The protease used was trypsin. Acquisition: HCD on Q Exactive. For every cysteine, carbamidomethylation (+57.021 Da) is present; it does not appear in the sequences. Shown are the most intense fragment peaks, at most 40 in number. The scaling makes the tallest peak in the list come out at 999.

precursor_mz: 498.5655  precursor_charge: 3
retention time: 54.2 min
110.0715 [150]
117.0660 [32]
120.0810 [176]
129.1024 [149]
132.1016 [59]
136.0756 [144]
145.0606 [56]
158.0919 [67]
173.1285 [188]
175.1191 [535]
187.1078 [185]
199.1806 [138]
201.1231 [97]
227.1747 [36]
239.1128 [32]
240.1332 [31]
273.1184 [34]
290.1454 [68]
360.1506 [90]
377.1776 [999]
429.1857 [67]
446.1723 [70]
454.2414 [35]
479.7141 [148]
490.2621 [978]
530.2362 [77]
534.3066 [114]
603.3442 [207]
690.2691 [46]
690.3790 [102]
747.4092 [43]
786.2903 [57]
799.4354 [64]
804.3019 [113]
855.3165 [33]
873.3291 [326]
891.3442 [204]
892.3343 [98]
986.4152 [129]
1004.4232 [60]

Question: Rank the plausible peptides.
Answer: SGFHTCGGSLISDR
Certainty: confident

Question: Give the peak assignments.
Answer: imm H 110.0715; a2 117.0660; imm F 120.0810; b2 145.0606; y1-17 158.0919; internal SL-28 173.1285; y1 175.1191; internal LI-28 199.1806; internal SL 201.1231; internal LI 227.1747; internal HT 239.1128; y2-17 273.1184; y2 290.1454; y3-17 360.1506; y3 377.1776; b4 429.1857; b9^2 446.1723; y4 490.2621; b5 530.2362; y5 603.3442; b6 690.2691; y6 690.3790; y7 747.4092; b8-18 786.2903; b8 804.3019; b9-18 873.3291; b9 891.3442; b10-18 986.4152; b10 1004.4232